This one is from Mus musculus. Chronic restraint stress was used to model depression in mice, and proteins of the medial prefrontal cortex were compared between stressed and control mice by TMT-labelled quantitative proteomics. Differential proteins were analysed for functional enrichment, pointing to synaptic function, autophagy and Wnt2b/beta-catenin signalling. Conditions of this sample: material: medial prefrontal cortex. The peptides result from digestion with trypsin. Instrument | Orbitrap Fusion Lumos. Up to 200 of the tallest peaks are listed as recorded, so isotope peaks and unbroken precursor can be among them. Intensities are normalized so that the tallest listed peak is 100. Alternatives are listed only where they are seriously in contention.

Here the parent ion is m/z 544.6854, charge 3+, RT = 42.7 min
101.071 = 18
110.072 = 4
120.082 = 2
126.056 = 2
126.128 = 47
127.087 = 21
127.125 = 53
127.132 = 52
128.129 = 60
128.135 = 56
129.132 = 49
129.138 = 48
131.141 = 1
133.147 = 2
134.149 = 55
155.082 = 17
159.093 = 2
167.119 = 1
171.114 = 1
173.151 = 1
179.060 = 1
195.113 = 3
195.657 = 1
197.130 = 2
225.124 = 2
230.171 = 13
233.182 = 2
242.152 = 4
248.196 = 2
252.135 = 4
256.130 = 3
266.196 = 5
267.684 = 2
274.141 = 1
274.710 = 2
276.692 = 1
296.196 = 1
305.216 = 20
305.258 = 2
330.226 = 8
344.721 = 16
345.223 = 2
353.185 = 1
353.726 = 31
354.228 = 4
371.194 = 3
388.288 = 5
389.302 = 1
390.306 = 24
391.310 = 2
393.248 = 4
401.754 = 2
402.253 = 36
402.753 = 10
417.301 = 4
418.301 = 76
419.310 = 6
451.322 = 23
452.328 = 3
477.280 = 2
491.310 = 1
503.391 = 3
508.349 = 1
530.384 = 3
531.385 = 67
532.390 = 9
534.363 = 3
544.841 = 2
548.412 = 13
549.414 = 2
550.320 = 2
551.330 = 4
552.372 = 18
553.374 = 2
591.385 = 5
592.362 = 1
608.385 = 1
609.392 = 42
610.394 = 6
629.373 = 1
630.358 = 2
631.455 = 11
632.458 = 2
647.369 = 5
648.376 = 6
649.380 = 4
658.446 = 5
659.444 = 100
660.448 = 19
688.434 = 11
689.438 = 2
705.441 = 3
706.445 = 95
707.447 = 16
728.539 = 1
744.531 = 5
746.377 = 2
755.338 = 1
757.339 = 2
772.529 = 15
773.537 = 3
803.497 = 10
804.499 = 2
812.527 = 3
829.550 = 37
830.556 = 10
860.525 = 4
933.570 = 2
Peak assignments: 451.322 (y1 +K[TMTpro]) | 552.372 (y2 +T) | 276.692 (y2^2+) | 609.392 (y3 +G) | 706.445 (y4 +P) | 353.726 (y4^2+) | 803.497 (y5 +P) | 402.253 (y5^2+) | 860.525 (y6 +G) | 551.330 (y8^2+ +QL) | 418.301 (b1 +[TMTpro]-I) | 531.385 (b2 +L) | 659.444 (b3 +Q) | 772.529 (b4 +L) | 829.550 (b5 +G) | 534.363 (y2-18) | 267.684 (y2-18^2+) | 591.385 (y3-18) | 592.362 (y3-17) | 296.196 (y3-18^2+) | 688.434 (y4-18) | 344.721 (y4-18^2+) | 393.248 (y5-18^2+) | 812.527 (b5-17) | 390.306 (a1) | 503.391 (a2) | 631.455 (a3) | 744.531 (a4) | 127.087 (internal GP-28) | 155.082 (internal GP) | 167.119 (internal PP-28) | 171.114 (internal LG) | 195.113 (internal PP) | 242.152 (internal LQ) | 252.135 (internal GPP) | 256.130 (internal PGT) | 353.185 (internal PPGT) | 101.071 (Imm-Q) | 305.216 (tag ion) | 126.128 (reporter ion) | 127.125 (reporter ion) | 127.132 (reporter ion) | 128.129 (reporter ion) | 128.135 (reporter ion) | 129.132 (reporter ion) | 129.138 (reporter ion) | 131.141 (reporter ion) | 133.147 (reporter ion) | 134.149 (reporter ion) | 345.223 (y4-18^2+ iso1) | 354.228 (y4^2+ iso1) | 391.310 (a1 iso1) | 402.753 (y5^2+ iso1) | 452.328 (y1 iso1) | 532.390 (b2 iso1) | 553.374 (y2 iso1) | 610.394 (y3 iso1) | 632.458 (a3 iso1) | 660.448 (b3 iso1) | 689.438 (y4-18 iso1) | 707.447 (y4 iso1) | 773.537 (b4 iso1) | 804.499 (y5 iso1) | 830.556 (b5 iso1)
Best candidate: [TMTpro]-ILQLGPPGTK[TMTpro] 0.99
Modified residues: a TMTpro tag on the N-terminus and a TMTpro tag on K10
Precursor mass error: +4.7 ppm
Bonds covered: 9 of 9
From protein: Isoform 2 of Ankyrin-2 (Ank2, Q8C8R3-2)
Residues: 1058-1067
Organism: Mus musculus